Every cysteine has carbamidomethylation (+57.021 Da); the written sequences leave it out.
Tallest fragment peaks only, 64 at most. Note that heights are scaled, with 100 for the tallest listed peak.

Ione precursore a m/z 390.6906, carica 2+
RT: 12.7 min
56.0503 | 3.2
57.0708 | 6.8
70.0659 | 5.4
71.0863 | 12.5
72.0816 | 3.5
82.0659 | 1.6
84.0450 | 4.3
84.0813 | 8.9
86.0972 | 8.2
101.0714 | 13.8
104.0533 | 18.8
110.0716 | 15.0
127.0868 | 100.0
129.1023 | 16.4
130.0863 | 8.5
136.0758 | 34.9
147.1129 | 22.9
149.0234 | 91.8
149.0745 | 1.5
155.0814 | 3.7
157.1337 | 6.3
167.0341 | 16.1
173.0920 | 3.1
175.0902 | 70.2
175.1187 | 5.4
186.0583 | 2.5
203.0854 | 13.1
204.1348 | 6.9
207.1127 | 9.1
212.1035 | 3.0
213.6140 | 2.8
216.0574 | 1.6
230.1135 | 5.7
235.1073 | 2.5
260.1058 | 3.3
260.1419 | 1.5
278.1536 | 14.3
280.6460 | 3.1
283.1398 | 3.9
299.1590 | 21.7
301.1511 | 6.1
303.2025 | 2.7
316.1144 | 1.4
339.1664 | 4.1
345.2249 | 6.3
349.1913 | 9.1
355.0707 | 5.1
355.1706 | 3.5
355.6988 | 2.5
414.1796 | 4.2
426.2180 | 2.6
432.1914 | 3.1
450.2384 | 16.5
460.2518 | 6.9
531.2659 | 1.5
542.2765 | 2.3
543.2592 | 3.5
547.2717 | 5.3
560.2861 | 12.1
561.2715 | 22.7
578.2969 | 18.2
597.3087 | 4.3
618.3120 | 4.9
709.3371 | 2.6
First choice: AMQTAMK
Est. probability: 0.99
Close rivals: none
Calculated mass: 779.3670 Da | Mass error: -0.4 ppm | Explained intensity: 41% | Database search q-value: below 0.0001 | Protein match: Small ribosomal subunit protein uS3 (rpsC, Q0RRR5) | Location: 136-142 | Taxon: Frankia alni | Observed mass: 779.367 Da
Assigned peaks: immonium Q-NH3 (84.0450); immonium K-NH3 (84.0813); immonium Q (101.0714); immonium M (104.0533); y1-H2O (129.1023); y1-NH3 (130.0863); y1 (147.1129); a2 (175.0902); b2 (203.0854); y2-H2O (260.1419); y2 (278.1536); y5-H2O(2+) (280.6460); int. QTA-H2O (283.1398); int. QTA (301.1511); y3 (349.1913); y6(2+) (355.1706); b4-H2O (414.1796); b4 (432.1914); y4 (450.2384); y5-H2O (560.2861); y5-NH3 (561.2715); y5 (578.2969); y6 (709.3371)

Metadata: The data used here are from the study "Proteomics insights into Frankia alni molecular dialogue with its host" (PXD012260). Sample: Frankia alni ACN14a. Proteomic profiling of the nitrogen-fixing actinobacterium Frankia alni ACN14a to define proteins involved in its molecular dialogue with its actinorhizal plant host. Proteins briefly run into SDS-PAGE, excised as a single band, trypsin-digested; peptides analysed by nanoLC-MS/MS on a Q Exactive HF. Recorded for this sample: strain: ACN14a. The proteins were cleaved with trypsin.